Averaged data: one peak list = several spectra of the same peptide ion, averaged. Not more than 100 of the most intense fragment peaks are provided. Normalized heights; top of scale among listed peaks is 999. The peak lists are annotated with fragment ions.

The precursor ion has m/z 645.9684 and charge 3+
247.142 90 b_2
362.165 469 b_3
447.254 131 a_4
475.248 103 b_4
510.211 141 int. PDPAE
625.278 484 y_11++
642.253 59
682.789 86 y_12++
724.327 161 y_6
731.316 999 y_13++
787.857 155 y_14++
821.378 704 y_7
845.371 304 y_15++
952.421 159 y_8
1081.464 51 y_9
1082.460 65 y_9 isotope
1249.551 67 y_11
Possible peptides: {"FVDLPDPAEMPPHADER": "99%"}
Chemical formula: C85H126N22O28S
Residues whose order the peaks leave open: F1-V2, P7-A8, P12-R17

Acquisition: The sample analysed here came from Zea mays. For these spectra the fragmentation method was CID.